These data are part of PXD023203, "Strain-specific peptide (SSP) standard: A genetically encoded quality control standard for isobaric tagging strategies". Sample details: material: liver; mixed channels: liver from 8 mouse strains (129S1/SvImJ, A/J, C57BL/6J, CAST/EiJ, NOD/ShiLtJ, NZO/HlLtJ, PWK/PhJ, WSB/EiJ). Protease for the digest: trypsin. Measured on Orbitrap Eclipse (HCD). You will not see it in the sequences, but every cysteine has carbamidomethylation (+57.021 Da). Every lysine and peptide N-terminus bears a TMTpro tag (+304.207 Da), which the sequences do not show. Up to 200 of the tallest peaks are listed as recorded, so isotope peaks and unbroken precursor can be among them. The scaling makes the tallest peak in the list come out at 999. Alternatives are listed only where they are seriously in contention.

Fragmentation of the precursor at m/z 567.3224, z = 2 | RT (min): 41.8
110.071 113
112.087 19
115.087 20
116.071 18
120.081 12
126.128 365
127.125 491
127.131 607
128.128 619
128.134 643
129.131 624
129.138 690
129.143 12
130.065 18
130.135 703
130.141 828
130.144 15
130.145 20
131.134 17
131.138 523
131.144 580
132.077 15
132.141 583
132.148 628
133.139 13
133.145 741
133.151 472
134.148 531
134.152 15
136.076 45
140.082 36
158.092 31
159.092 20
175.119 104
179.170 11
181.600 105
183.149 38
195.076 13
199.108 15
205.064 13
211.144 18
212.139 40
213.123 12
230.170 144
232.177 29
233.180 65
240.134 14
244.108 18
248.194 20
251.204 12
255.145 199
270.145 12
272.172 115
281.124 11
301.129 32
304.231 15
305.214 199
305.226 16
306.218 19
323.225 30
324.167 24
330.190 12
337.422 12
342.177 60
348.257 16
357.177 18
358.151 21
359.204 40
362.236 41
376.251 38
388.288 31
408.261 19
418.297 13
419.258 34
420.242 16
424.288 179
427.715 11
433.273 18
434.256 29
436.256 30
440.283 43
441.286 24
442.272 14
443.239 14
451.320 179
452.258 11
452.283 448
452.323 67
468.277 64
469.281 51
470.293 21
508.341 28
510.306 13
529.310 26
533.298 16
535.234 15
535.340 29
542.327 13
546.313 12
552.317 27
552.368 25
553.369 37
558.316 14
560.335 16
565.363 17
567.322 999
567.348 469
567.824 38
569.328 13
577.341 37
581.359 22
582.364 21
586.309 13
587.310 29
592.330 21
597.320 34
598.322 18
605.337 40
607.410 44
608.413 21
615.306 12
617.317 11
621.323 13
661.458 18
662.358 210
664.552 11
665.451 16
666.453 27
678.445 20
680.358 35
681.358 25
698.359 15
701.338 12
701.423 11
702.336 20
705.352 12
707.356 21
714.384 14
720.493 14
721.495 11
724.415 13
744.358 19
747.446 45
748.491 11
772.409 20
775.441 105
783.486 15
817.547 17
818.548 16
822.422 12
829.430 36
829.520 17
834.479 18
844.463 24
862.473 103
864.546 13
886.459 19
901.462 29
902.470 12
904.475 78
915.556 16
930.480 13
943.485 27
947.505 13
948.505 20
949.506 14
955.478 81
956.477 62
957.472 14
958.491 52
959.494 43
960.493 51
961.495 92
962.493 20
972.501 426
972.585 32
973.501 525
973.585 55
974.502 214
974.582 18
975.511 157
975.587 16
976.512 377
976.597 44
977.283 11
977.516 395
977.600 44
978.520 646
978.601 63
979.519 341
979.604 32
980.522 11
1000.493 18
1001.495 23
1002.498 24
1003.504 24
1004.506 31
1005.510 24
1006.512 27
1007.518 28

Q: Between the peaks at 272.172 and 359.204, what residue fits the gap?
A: The spacing of 87.032 matches serine (S), whose residue mass is 87.032.

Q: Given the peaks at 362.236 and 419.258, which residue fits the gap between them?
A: They sit 57.022 apart, and that matches glycine (G) (residue mass 57.021).

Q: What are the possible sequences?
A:
#1 GGWGISPR 99%

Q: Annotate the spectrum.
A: 112.087 Imm-R-NH3, 126.128 reporter ion, 127.125 reporter ion, 127.131 reporter ion, 128.128 reporter ion, 128.134 reporter ion, 129.131 reporter ion, 129.138 reporter ion, 129.143 reporter ion, 130.135 reporter ion, 130.141 reporter ion, 130.144 reporter ion, 130.145 reporter ion, 131.134 reporter ion, 131.138 reporter ion, 131.144 reporter ion, 132.141 reporter ion, 132.148 reporter ion, 133.139 reporter ion, 133.145 reporter ion, 133.151 reporter ion, 134.148 reporter ion, 134.152 reporter ion, 158.092 y1-NH3, 159.092 Imm-W, 175.119 y1, 255.145 y2-NH3, 272.172 y2, 305.214 tag ion, 306.218 tag ion iso1, 342.177 y3-NH3, 359.204 y3, 362.236 b1, 419.258 b2, 529.310 y5, 558.316 precursor-H2O++, 567.322 precursor++, 567.824 precursor++ iso1, 577.341 a3, 605.337 b3, 662.358 b4, 698.359 y6-NH3, 747.446 a5, 772.409 y7, 775.441 b5, 834.479 a6, 844.463 b6-H2O, 862.473 b6

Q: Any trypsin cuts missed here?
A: No missed cleavages.

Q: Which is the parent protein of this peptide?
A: Serine/threonine-protein phosphatase 2A catalytic subunit alpha isoform (Ppp2ca, P63330), residues 207 to 214; it is shared, with other genes numbering 1.

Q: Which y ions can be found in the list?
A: y1, y2, y3, y5 and y7.

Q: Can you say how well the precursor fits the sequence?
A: m/z calculated: 567.3230. Resulting error: -1.0 ppm.